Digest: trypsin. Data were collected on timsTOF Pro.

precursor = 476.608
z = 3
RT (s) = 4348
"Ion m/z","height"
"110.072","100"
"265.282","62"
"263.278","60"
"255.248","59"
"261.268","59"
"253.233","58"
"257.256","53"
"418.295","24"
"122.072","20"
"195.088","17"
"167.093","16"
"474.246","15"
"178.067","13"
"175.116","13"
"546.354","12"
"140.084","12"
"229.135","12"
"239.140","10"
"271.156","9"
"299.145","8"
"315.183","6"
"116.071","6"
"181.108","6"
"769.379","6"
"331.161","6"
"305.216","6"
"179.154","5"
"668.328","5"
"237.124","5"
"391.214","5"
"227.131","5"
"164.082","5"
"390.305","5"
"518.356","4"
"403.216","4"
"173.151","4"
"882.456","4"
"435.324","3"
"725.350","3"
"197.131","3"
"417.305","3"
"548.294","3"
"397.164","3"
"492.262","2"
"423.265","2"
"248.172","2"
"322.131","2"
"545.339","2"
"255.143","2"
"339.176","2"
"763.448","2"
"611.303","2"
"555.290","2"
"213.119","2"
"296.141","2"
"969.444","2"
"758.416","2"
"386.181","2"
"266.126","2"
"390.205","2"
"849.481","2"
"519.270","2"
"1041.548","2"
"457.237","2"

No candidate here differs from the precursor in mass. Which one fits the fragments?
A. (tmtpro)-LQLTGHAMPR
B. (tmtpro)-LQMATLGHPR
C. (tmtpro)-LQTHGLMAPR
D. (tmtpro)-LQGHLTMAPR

It is A, (tmtpro)-LQLTGHAMPR. Series b and y, matched ions: 9 for A, 5 for B, 6 for C and 5 for D.

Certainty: almost certain, 99%
Assignments: y1+ 175.116, y3+ 403.216, y4+ 474.246, y5+ 611.303, y6+ 668.328, y7+ 769.379, y8+ 882.456, b1+ 418.295, b2+ 546.354, y2-NH3+ 255.143, y3-NH3+ 386.181, a1+ 390.305, a2+ 518.356, int(GHAM) 397.164, imm(H) 110.072